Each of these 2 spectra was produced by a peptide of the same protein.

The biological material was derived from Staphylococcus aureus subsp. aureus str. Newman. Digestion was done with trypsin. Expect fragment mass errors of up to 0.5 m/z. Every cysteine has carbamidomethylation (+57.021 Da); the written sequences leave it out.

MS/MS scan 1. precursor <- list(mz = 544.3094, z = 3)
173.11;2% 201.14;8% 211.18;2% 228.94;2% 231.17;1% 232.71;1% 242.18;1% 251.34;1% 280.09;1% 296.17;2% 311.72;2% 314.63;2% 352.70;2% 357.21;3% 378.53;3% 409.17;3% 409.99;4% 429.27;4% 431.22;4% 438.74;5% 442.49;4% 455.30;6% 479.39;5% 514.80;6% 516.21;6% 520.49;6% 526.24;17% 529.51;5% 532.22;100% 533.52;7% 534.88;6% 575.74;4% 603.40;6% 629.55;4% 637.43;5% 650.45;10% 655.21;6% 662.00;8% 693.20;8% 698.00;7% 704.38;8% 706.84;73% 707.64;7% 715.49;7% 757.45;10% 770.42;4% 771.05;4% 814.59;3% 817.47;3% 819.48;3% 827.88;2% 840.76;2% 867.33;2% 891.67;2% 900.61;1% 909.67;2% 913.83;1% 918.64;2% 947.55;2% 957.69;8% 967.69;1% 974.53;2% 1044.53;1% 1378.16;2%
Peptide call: VTIDNIGTLTTYIAK(+8)
Confidence: confident, 99%
Annotated peaks:
ion	m/z
b2	201.14
b3-H2O	296.17
y6++	352.70
b7++	357.21
y7++	409.17
b4	429.27
b9-H2O++	455.30
y9-H2O++	479.39
b10++	514.80
b5-NH3	526.24
y5	603.40
y12-H2O++	650.45
y6	704.38
y13-H2O++	706.84
y14-H2O++	757.45
b8	814.59
y7	817.47
y8	918.64
y9-H2O	957.69

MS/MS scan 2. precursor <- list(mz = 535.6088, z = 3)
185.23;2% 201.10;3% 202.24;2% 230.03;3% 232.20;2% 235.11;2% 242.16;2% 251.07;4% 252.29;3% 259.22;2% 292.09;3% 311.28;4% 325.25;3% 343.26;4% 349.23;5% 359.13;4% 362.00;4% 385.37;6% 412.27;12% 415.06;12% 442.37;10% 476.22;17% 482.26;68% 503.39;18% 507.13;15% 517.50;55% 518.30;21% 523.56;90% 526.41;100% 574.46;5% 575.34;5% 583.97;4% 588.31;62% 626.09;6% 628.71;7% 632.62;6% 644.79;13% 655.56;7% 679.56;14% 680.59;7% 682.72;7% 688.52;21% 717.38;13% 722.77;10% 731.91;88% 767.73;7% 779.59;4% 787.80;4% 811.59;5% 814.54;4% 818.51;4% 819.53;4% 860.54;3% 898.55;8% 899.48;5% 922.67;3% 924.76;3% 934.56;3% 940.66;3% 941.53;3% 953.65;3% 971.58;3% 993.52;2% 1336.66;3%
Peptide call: AASSLTGDNATIPNHK(+8)
Confidence: confident, 99%
Annotated peaks:
ion	m/z
b3	230.03
y2	292.09
b8-H2O++	343.26
b5-H2O	412.27
y4	503.39
b7 or y11++	588.31
y12++	644.79
y13-H2O++	679.56
y13++	688.52
y6	717.38
y14-H2O++	722.77
y14++	731.91
y15++	767.73

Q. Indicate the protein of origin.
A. Uncharacterized protein SAV0968 (SAV0968, Q99VC2).

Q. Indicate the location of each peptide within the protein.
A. AASSLTGDNATIPNHK (122-137), VTIDNIGTLTTYIAK (286-300).

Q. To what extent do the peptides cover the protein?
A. Of the 300 residues in the protein, the peptides cover 31, or 10%.